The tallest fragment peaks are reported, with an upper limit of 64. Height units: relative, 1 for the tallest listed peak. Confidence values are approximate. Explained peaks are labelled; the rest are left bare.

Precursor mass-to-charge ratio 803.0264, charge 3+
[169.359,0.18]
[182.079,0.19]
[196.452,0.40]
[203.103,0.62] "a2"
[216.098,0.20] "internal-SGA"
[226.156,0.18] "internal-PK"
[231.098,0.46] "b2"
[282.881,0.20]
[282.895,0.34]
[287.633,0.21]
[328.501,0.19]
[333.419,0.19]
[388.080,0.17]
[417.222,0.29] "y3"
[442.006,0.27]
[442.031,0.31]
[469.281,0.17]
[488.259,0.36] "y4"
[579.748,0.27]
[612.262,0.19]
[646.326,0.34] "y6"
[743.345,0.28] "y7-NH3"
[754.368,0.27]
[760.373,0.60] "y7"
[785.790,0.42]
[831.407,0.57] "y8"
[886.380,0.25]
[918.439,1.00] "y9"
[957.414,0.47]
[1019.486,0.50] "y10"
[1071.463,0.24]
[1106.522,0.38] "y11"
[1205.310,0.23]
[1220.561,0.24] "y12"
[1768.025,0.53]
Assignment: TEPKEEEESGANSTSANSAAQNR, strong
PTMs: none; Chemical formula: C93H151N31O44; Error: +1.8 ppm; Intensity explained: 51%; Stretches of unproven order: T1-E2, P3-A11, S18-A19, Q21-R23

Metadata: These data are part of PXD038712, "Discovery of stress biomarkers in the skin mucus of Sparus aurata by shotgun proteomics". Sample: Sparus aurata. The proteins were cleaved with trypsin. Tandem mass spectra were obtained on Q Exactive.